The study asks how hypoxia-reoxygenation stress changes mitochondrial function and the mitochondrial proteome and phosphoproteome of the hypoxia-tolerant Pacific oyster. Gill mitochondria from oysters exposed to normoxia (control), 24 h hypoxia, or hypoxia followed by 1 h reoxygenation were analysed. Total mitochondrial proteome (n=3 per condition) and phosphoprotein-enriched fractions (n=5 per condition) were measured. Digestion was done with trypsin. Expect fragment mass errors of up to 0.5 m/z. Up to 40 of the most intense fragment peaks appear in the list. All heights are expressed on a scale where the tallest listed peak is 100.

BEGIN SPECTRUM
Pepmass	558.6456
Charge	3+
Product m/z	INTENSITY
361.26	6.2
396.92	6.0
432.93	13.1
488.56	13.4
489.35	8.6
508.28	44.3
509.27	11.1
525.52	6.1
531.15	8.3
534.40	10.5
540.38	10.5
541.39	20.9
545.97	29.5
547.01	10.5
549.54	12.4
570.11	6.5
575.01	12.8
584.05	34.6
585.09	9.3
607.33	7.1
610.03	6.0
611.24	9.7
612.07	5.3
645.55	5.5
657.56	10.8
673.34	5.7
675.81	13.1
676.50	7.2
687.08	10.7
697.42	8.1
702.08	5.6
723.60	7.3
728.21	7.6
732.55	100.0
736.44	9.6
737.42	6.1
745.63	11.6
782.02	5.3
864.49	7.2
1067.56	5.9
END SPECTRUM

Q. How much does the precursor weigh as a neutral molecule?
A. 1672.915 Da, found by subtracting 1.00728 from the m/z and multiplying the difference by 3.

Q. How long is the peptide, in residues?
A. Peptide length = 15 residues.

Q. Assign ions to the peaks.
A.
  361.26 y3
  508.28 y4
  607.33 y5
  736.44 y6
  864.49 y7
  432.93 y7++
  545.97 y9++
  610.03 y10++
  645.55 y11++
  745.63 y13++
  697.42 b7
  1067.56 b10
  534.40 b10++
  584.05 b11++
  657.56 b12++
  396.92 b8-H2O++
  525.52 b10-H2O++
  575.01 b11-H2O++
  509.27 y4 isotope

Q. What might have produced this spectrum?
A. ALTVAQLIQEVFDAR [near certain, 99%]

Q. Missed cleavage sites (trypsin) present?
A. None.

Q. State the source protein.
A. Tubulin beta chain (A0A8W8IHZ6), residues 283 to 297 (other genes whose proteins hold it: 1).

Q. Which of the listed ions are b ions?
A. b7, b10, b11 and b12.